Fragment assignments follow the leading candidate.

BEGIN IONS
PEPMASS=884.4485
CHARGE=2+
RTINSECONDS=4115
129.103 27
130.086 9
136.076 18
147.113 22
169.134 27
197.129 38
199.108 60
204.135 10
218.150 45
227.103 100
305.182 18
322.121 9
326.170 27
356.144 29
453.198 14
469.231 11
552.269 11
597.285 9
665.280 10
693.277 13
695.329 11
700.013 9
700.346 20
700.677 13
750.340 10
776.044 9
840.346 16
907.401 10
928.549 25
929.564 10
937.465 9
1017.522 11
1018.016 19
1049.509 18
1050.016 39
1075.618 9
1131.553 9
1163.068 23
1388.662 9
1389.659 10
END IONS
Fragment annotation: {"147.113": "y_1 +K", "204.135": "y_2 +G", "305.182": "y_3 +T", "928.549": "y_9", "1075.618": "y_10 +F", "322.121": "b_2 +FC[+71.0371]", "693.277": "b_5 +YAH", "840.346": "b_6 +F", "129.103": "y_1-H2O", "130.086": "y_1-NH3", "136.076": "imm(Y)"}
Best candidate: FC[+71.0371]YAHFPINVSITGK (confidence 40%)

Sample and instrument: Derived from Ectocarpus siliculosus. Sample conditions: strain: Ec32; material: histones from isolated nuclei; extract: acid-extracted histones, SDS-PAGE gel band, protease digest. Proteolysis was carried out with trypsin. Measured on Q Exactive HF-X (HCD).